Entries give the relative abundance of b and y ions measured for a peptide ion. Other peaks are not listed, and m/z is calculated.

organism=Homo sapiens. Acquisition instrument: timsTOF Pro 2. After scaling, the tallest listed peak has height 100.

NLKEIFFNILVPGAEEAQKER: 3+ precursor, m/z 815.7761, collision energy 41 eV
```text
445.222:22 y7++
485.272:32 b4
503.771:98 b8++
557.778:88 y10++
560.313:100 b9++
560.315:54 y4
598.356:31 b5
607.312:46 y11++
616.856:78 b10++
745.424:56 b6
760.395:37 y6
889.437:27 y7
892.493:46 b7
924.486:58 y16++
960.474:29 y8
981.028:57 y17++
1006.536:54 b8
1007.536:35 b18++
1017.496:40 y9
1045.549:48 y18++
1109.597:31 y19++
1114.549:26 y10
1119.620:6 b9
1213.617:44 y11
1232.704:26 b10
1326.701:50 y12
```

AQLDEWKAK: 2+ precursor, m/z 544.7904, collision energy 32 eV
```text
346.245:100 y3
532.324:77 y4
557.257:47 b5
661.367:52 y5
776.394:50 y6
871.431:59 b7
889.478:98 y7
```

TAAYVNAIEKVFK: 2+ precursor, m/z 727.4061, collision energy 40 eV
```text
244.129:47 b3
294.181:84 y2
393.250:35 y3
407.193:66 b4
506.261:59 b5
521.345:50 y4
620.304:48 b6
650.387:100 y5
691.341:45 b7
763.471:39 y6
804.425:57 b8
834.508:41 y7
933.468:49 b9
948.551:35 y8
1047.620:45 y9
1061.563:11 b10
1210.683:35 y10
1281.720:35 y11
1307.699:55 b12
```

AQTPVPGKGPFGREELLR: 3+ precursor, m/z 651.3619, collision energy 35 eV
```text
301.151:32 b3
497.272:32 b5
530.330:17 y4
569.306:39 b12++
587.322:62 y10++
651.346:70 b7
651.370:24 y11++
659.372:30 y5
679.881:5 y12++
728.407:39 y13++
777.941:39 y14++
779.441:48 b8
826.468:100 y15++
832.941:35 b16++
876.991:90 y16++
```

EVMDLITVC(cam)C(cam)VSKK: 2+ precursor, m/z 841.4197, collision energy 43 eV
```text
275.208:56 y2
360.159:62 b3
362.240:98 y3
461.308:65 y4
475.186:64 b4
588.270:100 b5
621.339:79 y5
701.354:80 b6
781.370:12 y6
802.401:65 b7
880.438:56 y7
981.486:64 y8
1094.570:88 y9
1207.654:29 y10
1221.531:75 b10
1320.600:35 b11
1322.681:48 y11
```

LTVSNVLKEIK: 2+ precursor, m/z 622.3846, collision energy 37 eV
```text
215.139:35 b2
260.197:97 y2
314.207:38 b3
389.239:27 y3
401.239:27 b4
515.282:46 b5
517.334:49 y4
614.351:48 b6
630.419:61 y5
727.435:35 b7
729.487:49 y6
843.530:59 y7
855.530:30 b8
930.562:94 y8
984.572:28 b9
1029.630:100 y9
1097.656:15 b10
1130.678:96 y10
```